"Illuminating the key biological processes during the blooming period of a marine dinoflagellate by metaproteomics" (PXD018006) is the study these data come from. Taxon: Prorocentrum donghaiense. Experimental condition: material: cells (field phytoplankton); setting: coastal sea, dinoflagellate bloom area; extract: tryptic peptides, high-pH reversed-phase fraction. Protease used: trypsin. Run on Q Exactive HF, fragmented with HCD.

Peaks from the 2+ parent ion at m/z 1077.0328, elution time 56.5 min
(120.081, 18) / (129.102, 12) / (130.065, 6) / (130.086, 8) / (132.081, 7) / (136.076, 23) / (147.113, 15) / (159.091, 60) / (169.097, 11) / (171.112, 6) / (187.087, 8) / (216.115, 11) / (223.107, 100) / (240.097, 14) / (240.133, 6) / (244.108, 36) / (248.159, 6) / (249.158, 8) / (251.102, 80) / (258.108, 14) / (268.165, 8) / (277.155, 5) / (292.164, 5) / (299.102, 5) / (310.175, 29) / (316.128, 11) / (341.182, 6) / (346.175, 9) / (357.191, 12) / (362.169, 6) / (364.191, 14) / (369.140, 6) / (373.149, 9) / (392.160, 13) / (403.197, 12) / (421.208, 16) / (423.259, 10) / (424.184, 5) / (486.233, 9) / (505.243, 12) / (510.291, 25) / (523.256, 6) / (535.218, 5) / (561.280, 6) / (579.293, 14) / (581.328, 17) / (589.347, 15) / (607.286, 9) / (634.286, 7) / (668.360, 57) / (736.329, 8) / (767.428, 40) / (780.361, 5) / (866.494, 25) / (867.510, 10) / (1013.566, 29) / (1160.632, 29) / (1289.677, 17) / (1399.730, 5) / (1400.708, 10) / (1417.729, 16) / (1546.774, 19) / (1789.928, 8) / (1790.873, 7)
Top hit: SYLGWEQEFFVVSASLYK (high)
Modifications: none | Chemical formula: C104H145N21O29 | Theoretical neutral mass: 2152.0517 Da | Bonds covered: 15 of 17 | Observed mass: 2152.051 Da | Order taken from the database: S1-Y2, L3-G4
Peak assignments:
(120.081, 18) = immonium F / (129.102, 12) = y1-H2O / (130.065, 6) = ? / (130.086, 8) = y1-NH3 / (132.081, 7) = ? / (136.076, 23) = immonium Y / (147.113, 15) = y1 / (159.091, 60) = immonium W / (169.097, 11) = ? / (171.112, 6) = int. LG / (187.087, 8) = ? / (216.115, 11) = int. GW-CO / (223.107, 100) = a2 / (240.097, 14) = int. EQ-H2O / (240.133, 6) = ? / (244.108, 36) = int. GW / (248.159, 6) = ? / (249.158, 8) = int. YL-CO / (251.102, 80) = b2 / (258.108, 14) = int. EQ / (268.165, 8) = ? / (277.155, 5) = int. YL / (292.164, 5) = y2-H2O / (299.102, 5) = ? / (310.175, 29) = y2 / (316.128, 11) = int. WE / (341.182, 6) = ? / (346.175, 9) = b3-H2O / (357.191, 12) = int. LGW / (362.169, 6) = ? / (364.191, 14) = ? / (369.140, 6) = ? / (373.149, 9) = int. GWE / (392.160, 13) = ? / (403.197, 12) = b4-H2O / (421.208, 16) = b4 / (423.259, 10) = y3 / (424.184, 5) = int. EFF / (486.233, 9) = int. LGWE / (505.243, 12) = ? / (510.291, 25) = y4 / (523.256, 6) = int. EFFV / (535.218, 5) = ? / (561.280, 6) = ? / (579.293, 14) = a5 / (581.328, 17) = y5 / (589.347, 15) = ? / (607.286, 9) = b5 / (634.286, 7) = ? / (668.360, 57) = y6 / (736.329, 8) = b6 / (767.428, 40) = y7 / (780.361, 5) = ? / (866.494, 25) = y8 / (867.510, 10) = ? / (1013.566, 29) = y9 / (1160.632, 29) = y10 / (1289.677, 17) = y11 / (1399.730, 5) = y12-H2O / (1400.708, 10) = y12-NH3 / (1417.729, 16) = y12 / (1546.774, 19) = y13 / (1789.928, 8) = ? / (1790.873, 7) = ?